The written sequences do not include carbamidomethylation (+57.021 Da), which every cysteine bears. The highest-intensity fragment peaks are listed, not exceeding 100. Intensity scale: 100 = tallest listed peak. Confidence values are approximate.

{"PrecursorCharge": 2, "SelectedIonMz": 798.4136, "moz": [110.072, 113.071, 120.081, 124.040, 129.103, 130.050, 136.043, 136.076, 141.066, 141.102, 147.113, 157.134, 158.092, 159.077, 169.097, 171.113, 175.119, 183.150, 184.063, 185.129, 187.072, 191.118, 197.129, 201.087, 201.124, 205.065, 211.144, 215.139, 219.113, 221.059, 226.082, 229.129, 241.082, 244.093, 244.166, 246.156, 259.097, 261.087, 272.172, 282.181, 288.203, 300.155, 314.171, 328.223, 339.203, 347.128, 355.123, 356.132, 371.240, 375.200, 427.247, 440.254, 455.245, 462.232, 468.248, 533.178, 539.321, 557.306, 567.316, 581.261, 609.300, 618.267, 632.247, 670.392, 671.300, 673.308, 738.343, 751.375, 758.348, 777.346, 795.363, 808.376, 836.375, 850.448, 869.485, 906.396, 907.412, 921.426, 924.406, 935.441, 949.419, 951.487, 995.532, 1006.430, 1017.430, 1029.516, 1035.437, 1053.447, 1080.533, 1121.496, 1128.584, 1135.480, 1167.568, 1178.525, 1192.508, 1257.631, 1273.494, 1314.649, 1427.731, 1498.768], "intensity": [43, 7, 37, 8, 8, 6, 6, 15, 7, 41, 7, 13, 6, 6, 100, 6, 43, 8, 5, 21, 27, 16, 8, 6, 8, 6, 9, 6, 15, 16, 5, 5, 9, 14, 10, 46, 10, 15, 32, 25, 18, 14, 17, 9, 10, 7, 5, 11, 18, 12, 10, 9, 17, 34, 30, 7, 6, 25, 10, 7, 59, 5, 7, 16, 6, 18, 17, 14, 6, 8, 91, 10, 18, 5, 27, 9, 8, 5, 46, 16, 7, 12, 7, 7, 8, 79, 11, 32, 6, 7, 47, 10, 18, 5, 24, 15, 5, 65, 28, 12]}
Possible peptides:
1. PALGEVCAQLGEVPR (0.99)
Modified residues: only the fixed ones
Molecular formula: C68H114N20O22S
Calculated mass: 1594.8137 Da
Error: -0.7 ppm
Bonds covered: 12 of 14
Observed mass: 1594.813 Da
Fragment assignments:
169.10 b2
1029.52 y9
1314.65 y12
1128.58 y10
175.12 y1
141.10 a2
272.17 y2
468.25 b5
1427.73 y13
869.49 y8
557.31 y5
282.18 b3
371.24 y3
670.39 y6
1257.63 y11
300.16 int LGE
1498.77 y14
339.20 b4
567.32 b6
440.25 a5
158.09 y1-NH3
539.32 a6

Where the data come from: The study's record names Spodoptera frugiperda and Trichoplusia ni. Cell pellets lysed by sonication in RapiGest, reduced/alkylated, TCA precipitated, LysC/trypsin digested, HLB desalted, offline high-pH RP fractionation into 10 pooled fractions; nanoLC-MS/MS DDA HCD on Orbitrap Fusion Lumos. Sample conditions: strain: Sf21; material: cells; extract: tryptic peptides, high pH reversed-phase prefractionated; method: MaxQuant Andromeda peak list, HCD FTMS. Digestion: trypsin. These are deconvoluted peaks, so an ion of higher charge, the precursor included, can appear at its 1+ m/z.